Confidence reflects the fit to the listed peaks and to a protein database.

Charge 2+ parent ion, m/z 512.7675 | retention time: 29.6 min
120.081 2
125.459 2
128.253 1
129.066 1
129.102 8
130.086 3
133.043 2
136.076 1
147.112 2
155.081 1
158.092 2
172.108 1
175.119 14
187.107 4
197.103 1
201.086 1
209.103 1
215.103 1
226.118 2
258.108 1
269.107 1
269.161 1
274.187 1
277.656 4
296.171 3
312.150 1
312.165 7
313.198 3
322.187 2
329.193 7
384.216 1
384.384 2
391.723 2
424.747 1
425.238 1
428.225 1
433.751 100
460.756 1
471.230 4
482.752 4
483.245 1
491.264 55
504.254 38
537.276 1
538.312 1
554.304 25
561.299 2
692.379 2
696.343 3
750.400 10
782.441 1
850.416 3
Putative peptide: [Carbamyl]-DVGRPQPGR
Estimated probability: 80%
What each peak is: 433.751 (y(8)++); 504.254 (precursor-NH3++); 554.304 (y(5)); 175.119 (y(1)); 750.400 (y(7)-NH3); 312.165 (y(3)-NH3); 329.193 (y(3)); 471.230 (b(4)); 277.656 (y(5)++); 696.343 (b(6)); 850.416 (b(8)); 313.198 (internal VGR); 158.092 (y(1)-NH3); 226.118 (internal PQ); 258.108 (b(2)); 425.238 (y(8)-NH3++); 537.276 (y(5)-NH3); 384.216 (y(7)++); 155.081 (internal PG)

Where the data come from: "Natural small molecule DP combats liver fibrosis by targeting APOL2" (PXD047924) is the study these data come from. Sampled organism(s): Homo sapiens. Digestion of the proteins employed trypsin. MS instrument: Q Exactive | fragmentation: HCD.